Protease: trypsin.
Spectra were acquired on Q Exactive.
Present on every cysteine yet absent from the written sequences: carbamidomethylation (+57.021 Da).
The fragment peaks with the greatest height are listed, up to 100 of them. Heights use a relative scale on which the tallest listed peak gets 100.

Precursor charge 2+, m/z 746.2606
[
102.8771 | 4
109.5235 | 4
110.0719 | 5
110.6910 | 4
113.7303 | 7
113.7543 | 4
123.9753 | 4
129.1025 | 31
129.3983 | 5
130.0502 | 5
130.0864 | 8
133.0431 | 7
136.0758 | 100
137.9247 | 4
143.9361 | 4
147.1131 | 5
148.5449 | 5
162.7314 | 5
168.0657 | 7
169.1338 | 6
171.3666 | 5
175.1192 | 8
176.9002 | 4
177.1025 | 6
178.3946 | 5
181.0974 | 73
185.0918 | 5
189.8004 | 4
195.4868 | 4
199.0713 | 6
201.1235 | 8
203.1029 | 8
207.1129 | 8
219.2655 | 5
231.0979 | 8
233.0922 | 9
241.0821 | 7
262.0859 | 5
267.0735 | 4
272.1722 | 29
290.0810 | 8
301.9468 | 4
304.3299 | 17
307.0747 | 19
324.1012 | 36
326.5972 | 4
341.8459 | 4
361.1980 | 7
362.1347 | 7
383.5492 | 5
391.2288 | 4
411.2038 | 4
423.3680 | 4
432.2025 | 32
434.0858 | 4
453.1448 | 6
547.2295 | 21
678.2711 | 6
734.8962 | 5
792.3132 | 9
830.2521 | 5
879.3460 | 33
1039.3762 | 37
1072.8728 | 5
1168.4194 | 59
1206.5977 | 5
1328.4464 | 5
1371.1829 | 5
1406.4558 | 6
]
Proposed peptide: YCECSNMDCPR
Estimated probability: 99%
Mods: only the fixed ones | Molecular formula: C56H86N18O22S4 | Theoretical neutral mass: 1490.5047 Da | Precursor error: +1.3 ppm | Matched intensity: 50% | Bond coverage: 10 of 10 | Precursor neutral mass: 1490.507 Da | Order not shown by the fragments: none
Peak assignments: 136.0758 (immonium Y), 1168.4194 (y9), 1039.3762 (y8), 324.1012 (b2), 879.3460 (y7), 432.2025 (y3), 272.1722 (y2), 547.2295 (y4), 792.3132 (y6), 290.0810 (int. CE), 175.1192 (y1), 133.0431 (immonium C(cam)), 678.2711 (y5), 453.1448 (b3), 1328.4464 (y10), 262.0859 (int. CE-CO)